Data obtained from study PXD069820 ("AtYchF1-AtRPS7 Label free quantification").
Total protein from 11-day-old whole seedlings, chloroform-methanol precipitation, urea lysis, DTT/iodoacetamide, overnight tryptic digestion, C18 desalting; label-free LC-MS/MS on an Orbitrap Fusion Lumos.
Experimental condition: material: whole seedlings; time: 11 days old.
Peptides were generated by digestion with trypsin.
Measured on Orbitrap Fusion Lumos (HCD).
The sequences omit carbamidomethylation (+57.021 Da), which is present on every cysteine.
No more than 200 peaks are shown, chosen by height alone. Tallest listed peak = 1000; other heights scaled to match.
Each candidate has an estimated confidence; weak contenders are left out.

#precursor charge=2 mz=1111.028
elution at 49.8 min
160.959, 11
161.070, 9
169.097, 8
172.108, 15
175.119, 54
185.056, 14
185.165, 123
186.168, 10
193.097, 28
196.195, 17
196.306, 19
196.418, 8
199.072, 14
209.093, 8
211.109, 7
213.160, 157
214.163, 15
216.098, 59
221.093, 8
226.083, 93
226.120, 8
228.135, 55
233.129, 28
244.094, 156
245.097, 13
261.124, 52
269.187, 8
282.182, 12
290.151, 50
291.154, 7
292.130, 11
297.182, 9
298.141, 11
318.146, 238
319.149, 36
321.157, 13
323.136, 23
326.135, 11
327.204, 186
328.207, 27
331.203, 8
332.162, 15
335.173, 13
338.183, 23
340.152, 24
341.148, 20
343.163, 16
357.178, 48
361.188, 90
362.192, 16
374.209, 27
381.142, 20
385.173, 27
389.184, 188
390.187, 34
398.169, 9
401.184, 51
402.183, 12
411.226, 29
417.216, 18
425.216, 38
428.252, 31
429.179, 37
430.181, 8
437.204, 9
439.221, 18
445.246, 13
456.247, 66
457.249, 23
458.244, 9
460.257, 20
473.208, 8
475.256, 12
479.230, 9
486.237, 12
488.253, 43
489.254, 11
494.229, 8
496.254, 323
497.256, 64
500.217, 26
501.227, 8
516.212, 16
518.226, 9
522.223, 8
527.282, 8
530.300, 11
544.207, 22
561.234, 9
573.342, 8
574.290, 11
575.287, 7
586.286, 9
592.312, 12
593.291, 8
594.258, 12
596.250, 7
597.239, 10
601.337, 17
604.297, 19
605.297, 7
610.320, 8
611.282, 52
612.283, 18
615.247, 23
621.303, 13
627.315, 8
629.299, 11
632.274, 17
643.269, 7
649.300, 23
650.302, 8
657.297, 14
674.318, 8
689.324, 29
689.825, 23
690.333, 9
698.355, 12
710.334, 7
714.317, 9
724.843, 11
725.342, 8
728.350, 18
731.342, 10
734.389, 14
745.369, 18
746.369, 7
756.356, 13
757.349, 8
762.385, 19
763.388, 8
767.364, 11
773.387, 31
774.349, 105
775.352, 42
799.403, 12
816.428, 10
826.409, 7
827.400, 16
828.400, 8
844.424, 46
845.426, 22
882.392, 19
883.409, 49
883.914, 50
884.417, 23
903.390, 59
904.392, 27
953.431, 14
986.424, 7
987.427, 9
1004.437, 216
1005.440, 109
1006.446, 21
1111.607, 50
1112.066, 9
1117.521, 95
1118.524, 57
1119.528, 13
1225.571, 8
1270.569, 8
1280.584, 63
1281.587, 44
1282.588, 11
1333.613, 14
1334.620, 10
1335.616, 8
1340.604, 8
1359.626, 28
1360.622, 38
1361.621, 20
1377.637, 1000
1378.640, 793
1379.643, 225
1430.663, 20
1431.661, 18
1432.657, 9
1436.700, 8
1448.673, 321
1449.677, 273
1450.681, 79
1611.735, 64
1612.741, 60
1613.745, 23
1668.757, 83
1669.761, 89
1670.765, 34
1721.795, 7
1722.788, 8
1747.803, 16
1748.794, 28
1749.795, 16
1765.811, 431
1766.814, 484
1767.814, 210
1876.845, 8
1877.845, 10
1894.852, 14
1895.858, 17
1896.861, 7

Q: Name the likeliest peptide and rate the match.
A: VLNEPGYAPYITEYDASYR
Chance of being right: 0.99

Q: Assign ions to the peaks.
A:
  169.097 internal AP
  175.119 y1
  185.165 a2
  186.168 a2 isotope
  193.097 internal GY-CO
  213.160 b2
  214.163 b2 isotope
  216.098 internal NE-CO
  221.093 internal GY
  226.083 internal NE-H2O
  228.135 internal LN
  233.129 internal PY-CO
  244.094 internal NE
  245.097 internal NE isotope
  261.124 internal PY
  292.130 internal GYA
  318.146 internal PGY
  319.149 internal PGY isotope
  321.157 y2-NH3
  323.136 internal NEP-H2O
  327.204 b3
  328.207 b3 isotope
  332.162 internal YAP
  338.183 y2
  341.148 internal NEP
  357.178 internal LNE
  374.209 internal PYI
  389.184 internal PGYA
  390.187 internal PGYA isotope
  398.169 internal NEPG
  425.216 y3
  428.252 a4
  439.221 b4-NH3
  445.246 internal APYI
  456.247 b4
  457.249 b4 isotope
  475.256 internal PYIT
  479.230 y4-NH3
  486.237 internal PGYAP
  496.254 y4
  497.256 y4 isotope
  592.312 b6-H2O
  593.291 b6-NH3
  594.258 y5-NH3
  604.297 internal PYITE
  605.297 internal PYITE isotope
  610.320 b6
  611.282 y5
  612.283 y5 isotope
  649.300 internal PGYAPY
  650.302 internal PGYAPY isotope
  689.324 y11++
  689.825 y11++ isotope
  690.333 y11++ 2nd isotope
  724.843 y12++
  725.342 y12++ isotope
  756.356 b7-NH3
  767.364 internal PYITEY
  773.387 b7
  774.349 y6
  775.352 y6 isotope
  816.428 a8
  826.409 b8-H2O
  827.400 b8-NH3
  828.400 b8-NH3 isotope
  844.424 b8
  845.426 b8 isotope
  883.409 y15++
  883.914 y15++ isotope
  884.417 y15++ 2nd isotope
  903.390 y7
  904.392 y7 isotope
  986.424 y8-H2O
  1004.437 y8
  1005.440 y8 isotope
  1006.446 y8 2nd isotope
  1117.521 y9
  1118.524 y9 isotope
  1119.528 y9 2nd isotope
  1280.584 y10
  1281.587 y10 isotope
  1282.588 y10 2nd isotope
  1359.626 y11-H2O
  1360.622 y11-NH3
  1361.621 y11-NH3 isotope
  1377.637 y11
  1378.640 y11 isotope
  1379.643 y11 2nd isotope
  1448.673 y12
  1449.677 y12 isotope
  1450.681 y12 2nd isotope
  1611.735 y13
  1612.741 y13 isotope
  1613.745 y13 2nd isotope
  1668.757 y14
  1669.761 y14 isotope
  1670.765 y14 2nd isotope
  1747.803 y15-H2O
  1748.794 y15-NH3
  1749.795 y15-NH3 isotope
  1765.811 y15
  1766.814 y15 isotope
  1767.814 y15 2nd isotope
  1876.845 y16-H2O
  1877.845 y16-NH3
  1894.852 y16
  1895.858 y16 isotope
  1896.861 y16 2nd isotope

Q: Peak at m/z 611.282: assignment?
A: At m/z 611.282 the ion is y5, which denotes the last 5 residues (DASYR), charge 1+.

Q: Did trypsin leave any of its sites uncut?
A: None were missed.

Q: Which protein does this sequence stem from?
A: EP1-like glycoprotein 1 (At1g78820, Q9ZVA1), residues 32 to 50 (other genes whose proteins hold it: 3).

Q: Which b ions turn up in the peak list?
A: b2, b3, b4, b6, b7 and b8.